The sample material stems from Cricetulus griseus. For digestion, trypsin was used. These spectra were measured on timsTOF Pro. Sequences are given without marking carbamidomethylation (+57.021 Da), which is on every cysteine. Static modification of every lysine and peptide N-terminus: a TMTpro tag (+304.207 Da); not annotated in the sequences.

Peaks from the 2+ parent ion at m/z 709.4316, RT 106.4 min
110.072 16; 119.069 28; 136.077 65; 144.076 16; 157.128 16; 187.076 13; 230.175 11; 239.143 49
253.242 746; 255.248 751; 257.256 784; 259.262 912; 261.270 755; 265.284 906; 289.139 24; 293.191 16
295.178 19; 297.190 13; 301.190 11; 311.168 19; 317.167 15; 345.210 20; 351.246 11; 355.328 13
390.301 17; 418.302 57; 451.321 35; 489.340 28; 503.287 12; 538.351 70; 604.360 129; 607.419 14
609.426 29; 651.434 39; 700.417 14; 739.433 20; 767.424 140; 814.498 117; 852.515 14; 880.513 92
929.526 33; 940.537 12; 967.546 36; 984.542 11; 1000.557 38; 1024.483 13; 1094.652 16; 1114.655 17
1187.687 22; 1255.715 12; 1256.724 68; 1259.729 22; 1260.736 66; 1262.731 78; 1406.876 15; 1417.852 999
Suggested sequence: LADYISK
Conf.: 90%
Elemental formula: C53[13C]14H110N10[15N]4O18 | Monoisotopic mass: 1416.8474 Da | Error: +0.9 ppm | Share of listed intensity explained: 26% | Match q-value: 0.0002 | Source protein: PRA1 family protein (Arl6ip5, G3GS61) | Protein positions: 179-185 | Organism: Cricetulus griseus
Labelled peaks:
y1: 451.321
y2: 538.351
y3: 651.434
y4: 814.498
y5: 929.526
y6: 1000.557
b1: 418.302
b2: 489.340
b3: 604.360
b4: 767.424
b5: 880.513
b6: 967.546
a1: 390.301
a4: 739.433
a5: 852.515
precursor-H2O++: 700.417
precursor: 1417.852
imm(Y): 136.077